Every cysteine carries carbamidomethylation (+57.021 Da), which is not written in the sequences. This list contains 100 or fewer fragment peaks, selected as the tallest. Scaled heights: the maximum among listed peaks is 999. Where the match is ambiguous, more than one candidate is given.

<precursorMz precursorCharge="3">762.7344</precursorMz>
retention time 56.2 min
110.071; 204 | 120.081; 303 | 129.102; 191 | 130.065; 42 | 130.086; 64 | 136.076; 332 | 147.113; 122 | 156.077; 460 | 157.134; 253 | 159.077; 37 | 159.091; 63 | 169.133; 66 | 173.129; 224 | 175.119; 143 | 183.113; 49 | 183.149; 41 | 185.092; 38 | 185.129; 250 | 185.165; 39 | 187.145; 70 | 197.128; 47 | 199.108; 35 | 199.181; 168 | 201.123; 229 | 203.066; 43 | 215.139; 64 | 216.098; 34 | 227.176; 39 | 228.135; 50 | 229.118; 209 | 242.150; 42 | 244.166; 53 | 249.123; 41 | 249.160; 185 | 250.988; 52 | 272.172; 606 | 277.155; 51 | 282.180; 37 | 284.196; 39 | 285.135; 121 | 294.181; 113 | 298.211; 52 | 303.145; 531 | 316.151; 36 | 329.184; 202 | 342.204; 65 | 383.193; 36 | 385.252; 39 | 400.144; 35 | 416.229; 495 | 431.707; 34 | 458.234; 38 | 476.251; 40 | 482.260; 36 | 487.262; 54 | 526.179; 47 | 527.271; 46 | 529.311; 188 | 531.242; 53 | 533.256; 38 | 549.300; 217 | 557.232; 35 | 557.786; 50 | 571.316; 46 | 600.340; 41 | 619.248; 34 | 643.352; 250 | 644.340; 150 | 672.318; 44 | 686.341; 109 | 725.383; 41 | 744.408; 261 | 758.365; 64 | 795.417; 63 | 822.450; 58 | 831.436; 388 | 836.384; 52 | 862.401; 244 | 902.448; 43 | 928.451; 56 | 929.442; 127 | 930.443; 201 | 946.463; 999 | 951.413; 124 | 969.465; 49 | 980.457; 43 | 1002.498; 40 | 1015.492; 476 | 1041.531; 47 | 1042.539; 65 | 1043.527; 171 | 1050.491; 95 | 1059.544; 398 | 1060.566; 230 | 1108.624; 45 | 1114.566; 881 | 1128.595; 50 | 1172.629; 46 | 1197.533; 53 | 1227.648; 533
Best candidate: LALSEEDKEVIIDSTNIIFH (secure, 99%)
Modifications: none; Chemical formula: C102H164N24O35; Theoretical neutral mass: 2285.1791 Da; Mass error: +1.0 ppm; Intensity explained: 62%; Backbone bonds with an ion: 16 of 19; Taxon: Homo sapiens; Observed mass: 2285.181 Da; Residues the ladder does not order: L1-A2, K8-E9
Peak assignments: imm H (110.071), imm F (120.081), y1 (156.077), a2 (157.134), int(LS-CO) (173.129), int(LS-H2O) (183.113), b2 (185.129), int(II-CO) (199.181), int(LS) (201.123), int(DS) (203.066), int(TN) (216.098), int(II) (227.176), int(NI) (228.135), int(EV) (229.118), y2-H2O (285.135), b3 (298.211), y2 (303.145), int(IDS) (316.151), int(TNI) (329.184), int(EVI) (342.204), b4 (385.252), y3 (416.229), y4 (529.311), b10 2+ (557.786), y5 (643.352), y6 (744.408), b7 (758.365), y14 2+ (822.450), y7 (831.436), y8-H2O (928.451), y8-NH3 (929.442), y8 (946.463), b9 (1015.492), y9-H2O (1041.531), y9 (1059.544), b10 (1114.566), y10 (1172.629), b11 (1227.648)

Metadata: Derived from Homo sapiens. Fragmentation = HCD.